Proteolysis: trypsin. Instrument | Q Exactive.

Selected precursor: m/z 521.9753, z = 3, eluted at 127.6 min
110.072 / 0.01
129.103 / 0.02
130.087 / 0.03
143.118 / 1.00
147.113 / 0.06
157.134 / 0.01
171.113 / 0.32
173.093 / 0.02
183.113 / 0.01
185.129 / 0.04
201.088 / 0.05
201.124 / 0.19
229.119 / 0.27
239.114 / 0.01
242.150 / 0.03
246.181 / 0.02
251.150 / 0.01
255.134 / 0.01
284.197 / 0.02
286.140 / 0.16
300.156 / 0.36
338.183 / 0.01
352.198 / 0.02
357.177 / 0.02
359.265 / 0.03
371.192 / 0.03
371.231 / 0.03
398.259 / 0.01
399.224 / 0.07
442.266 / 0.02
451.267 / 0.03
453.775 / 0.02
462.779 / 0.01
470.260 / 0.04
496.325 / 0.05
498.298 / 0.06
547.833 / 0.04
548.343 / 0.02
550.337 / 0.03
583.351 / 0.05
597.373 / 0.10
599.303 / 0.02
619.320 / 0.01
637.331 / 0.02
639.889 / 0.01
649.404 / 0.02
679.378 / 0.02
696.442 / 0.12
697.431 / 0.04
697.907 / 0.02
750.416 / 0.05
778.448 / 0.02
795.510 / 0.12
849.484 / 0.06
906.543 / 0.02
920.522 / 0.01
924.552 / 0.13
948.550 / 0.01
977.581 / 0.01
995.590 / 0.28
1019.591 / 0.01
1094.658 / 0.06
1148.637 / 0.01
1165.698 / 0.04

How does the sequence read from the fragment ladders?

Precursor m/z 521.9753 at 3+ works out to 1562.904 Da neutral mass.

y series, read from the C-terminus, starting from water plus a proton (19.018):
y1 147.113: +128.095 = K
y2 246.181: +99.068 = V
y3 359.265: +113.084 = L/I
y4 496.325: +137.060 = H
y5 597.373: +101.048 = T
y6 696.442: +99.069 = V
y7 795.510: +99.068 = V
y8 924.552: +129.042 = E
y9 995.590: +71.038 = A
y10 1094.658: +99.068 = V
y11 1165.698: +71.040 = A
Gap from the last y ion to MH+: 398.21 = a gap (residues unknown)

b ladder, read from the N-terminal end, beginning with a proton (1.007):
b2 171.113: +170.106 = a gap that fits A + V, or G + L/I (order open)
b3 286.140: +115.027 = D
b4 399.224: +113.084 = L/I
b5 470.260: +71.036 = A

Combined: {170.106}DLAVAEVVTHLVK. These steps give only the mass of each gap. Mass does not tell L from I, so L stands for either.

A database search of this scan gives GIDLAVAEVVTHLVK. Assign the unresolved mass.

Gap 170.106 -> GI (170.106)
The whole peptide comes to 1562.903 Da, against 1562.904 measured.

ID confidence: 99%
Peaks accounted for:
- H immonium, 110.072
- y1-H2O+, 129.103
- y1-NH3+, 130.087
- a2+, 143.118
- y1+, 147.113
- internal LA-CO, 157.134
- b2+, 171.113
- internal AE-CO, 173.093
- internal VT-H2O, 183.113
- internal LA, 185.129
- internal AE, 201.088
- internal VT, 201.124
- internal ID, 229.119
- internal TH, 239.114
- internal AVA, 242.150
- y2+, 246.181
- internal HL, 251.150
- internal LAV, 284.197
- b3+, 286.140
- internal DLA, 300.156
- internal VTH, 338.183
- internal THL, 352.198
- y3+, 359.265
- internal AVAE, 371.192
- a4+, 371.231
- y7++, 398.259
- b4+, 399.224
- a5+, 442.266
- internal VTHL, 451.267
- y8-H2O++, 453.775
- y8++, 462.779
- b5+, 470.260
- y4+, 496.325
- y9++, 498.298
- y10++, 547.833
- y11++, 583.351
- y5+, 597.373
- y12++, 639.889
- y6+, 696.442
- y7+, 795.510
- y8-H2O+, 906.543
- y8+, 924.552
- y9-H2O+, 977.581
- y9+, 995.590
- y10+, 1094.658
- y11+, 1165.698